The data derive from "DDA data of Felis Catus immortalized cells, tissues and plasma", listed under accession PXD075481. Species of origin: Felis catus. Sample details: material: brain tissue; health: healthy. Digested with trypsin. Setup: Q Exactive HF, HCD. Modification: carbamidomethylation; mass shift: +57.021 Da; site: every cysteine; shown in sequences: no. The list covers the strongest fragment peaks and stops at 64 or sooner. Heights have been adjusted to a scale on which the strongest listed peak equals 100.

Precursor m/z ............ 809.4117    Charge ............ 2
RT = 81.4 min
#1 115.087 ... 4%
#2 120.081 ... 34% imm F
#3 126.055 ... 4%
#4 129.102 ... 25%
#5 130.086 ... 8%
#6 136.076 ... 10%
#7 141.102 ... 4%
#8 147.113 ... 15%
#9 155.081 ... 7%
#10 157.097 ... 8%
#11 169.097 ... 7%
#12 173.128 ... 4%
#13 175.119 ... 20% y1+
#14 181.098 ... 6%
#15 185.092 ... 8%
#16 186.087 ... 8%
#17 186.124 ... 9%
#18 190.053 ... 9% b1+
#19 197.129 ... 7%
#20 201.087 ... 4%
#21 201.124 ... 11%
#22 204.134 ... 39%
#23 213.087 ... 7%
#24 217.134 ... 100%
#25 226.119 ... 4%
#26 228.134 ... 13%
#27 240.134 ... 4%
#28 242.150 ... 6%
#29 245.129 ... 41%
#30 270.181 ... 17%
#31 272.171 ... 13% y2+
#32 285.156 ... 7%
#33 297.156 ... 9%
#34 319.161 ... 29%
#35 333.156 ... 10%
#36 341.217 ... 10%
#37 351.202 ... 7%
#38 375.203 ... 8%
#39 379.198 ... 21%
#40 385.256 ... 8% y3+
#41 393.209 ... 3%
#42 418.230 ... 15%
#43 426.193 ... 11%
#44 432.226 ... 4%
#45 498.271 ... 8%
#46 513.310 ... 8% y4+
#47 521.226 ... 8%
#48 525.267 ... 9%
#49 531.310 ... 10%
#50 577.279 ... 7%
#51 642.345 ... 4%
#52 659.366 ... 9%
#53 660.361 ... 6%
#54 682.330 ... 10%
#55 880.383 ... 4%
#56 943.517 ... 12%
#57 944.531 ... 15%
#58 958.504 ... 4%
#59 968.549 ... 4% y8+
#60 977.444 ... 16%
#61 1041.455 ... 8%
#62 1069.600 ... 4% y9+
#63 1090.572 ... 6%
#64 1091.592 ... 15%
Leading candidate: [Acetyl]-M[Oxidation]DPFTNDLLQLPR (strong)
Mods: acetylation on the N-terminus and oxidation on M1; Theoretical neutral mass: 1616.7868 Da; Precursor error: +13.6 ppm; Share of listed intensity explained: 13%; Precursor neutral mass: 1616.809 Da; Residues the ladder does not order: D2-F4, N6-L9